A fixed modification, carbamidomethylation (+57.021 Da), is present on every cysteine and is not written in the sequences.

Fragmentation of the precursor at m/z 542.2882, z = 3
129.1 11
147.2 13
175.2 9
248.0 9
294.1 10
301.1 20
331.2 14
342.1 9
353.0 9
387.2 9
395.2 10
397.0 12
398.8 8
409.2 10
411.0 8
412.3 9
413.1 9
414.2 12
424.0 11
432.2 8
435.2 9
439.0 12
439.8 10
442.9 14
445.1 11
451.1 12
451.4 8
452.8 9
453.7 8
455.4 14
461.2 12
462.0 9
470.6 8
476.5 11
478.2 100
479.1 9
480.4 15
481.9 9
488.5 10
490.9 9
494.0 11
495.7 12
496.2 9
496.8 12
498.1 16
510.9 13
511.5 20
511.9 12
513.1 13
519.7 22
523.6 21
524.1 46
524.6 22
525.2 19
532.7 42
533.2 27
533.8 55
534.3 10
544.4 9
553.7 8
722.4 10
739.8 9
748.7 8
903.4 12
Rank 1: RHM[+15.9949]RVHSGEKPFK
Reliability: 0.90
Modified residues: oxidation on M3; Molecular formula: C70H113N25O18S; Share of listed intensity explained: 7%; Bond coverage: 3 of 12; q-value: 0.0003; From protein: Zinc finger protein 64 (Zfp64, A2AQR4); Location: 274-286; Measured neutral mass: 1623.843 Da; Order not fixed by the main ion series: R1-H6, S7-E9, K10-F12
Explained peaks: 129.1 [a1 or y1-H2O] | 147.2 [y1] | 294.1 [y2 or b2] | 397.0 [y7²⁺] | 553.7 [b9²⁺] | 739.8 [b12²⁺]

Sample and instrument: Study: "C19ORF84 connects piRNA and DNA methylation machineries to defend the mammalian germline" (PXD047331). Sample species: Mus musculus. Digestion enzyme: trypsin. Mass spectrometer: Orbitrap Fusion Lumos. Fragmentation method: HCD. Low-resolution MS/MS; allow 0.5 m/z on fragment masses.